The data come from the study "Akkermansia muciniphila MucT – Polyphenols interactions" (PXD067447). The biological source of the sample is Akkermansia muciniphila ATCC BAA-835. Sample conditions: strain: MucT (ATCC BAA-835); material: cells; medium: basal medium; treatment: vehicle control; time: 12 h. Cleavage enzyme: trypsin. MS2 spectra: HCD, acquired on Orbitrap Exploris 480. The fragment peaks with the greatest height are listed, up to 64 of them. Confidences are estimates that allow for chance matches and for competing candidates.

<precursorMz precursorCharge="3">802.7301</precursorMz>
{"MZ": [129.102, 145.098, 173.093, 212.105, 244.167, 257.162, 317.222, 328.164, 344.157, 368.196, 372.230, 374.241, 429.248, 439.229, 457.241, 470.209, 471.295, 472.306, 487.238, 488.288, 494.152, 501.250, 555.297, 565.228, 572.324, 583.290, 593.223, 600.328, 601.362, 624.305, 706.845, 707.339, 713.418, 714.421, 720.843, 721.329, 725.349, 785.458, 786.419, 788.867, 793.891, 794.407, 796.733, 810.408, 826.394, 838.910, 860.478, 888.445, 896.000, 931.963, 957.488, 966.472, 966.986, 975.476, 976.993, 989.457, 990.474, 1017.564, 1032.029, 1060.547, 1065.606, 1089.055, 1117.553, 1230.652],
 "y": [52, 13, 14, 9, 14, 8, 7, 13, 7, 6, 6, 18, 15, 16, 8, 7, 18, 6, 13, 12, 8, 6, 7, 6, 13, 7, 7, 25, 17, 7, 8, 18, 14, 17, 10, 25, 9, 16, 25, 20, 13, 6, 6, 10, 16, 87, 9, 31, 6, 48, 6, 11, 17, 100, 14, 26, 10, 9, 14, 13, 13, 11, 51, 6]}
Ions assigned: 145.098 [a2]; 173.093 [b2]; 212.105 [b3-H2O]; 344.157 [b5]; 429.248 [a6]; 439.229 [b6-H2O]; 457.241 [b6]; 624.305 [y6]; 707.339 [y7-H2O]; 725.349 [y7]; 796.733 [precursor-H2O^3]; 810.408 [y16^2]; 826.394 [y8]; 838.910 [y17^2]; 888.445 [y18^2]; 931.963 [y19^2]; 966.472 [y20-H2O^2]; 975.476 [y20^2]; 976.993 [b22-H2O^2]; 989.457 [y9]; 1032.029 [y21^2]; 1060.547 [y22^2]; 1089.055 [y23^2]; 1117.553 [y10]; 1230.652 [y11]
Peptide: ATGGGLSSVGGGSSTIKYTTTSSSSR, very strong
Molecular formula: C97H164N30O41
Theoretical neutral mass: 2405.1670 Da
Mass error: +0.6 ppm
Explained intensity: 53%
Cleavages seen: 15 of 25
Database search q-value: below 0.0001
Residues whose order the peaks leave open: A1-T2, G11-T15, T21-R26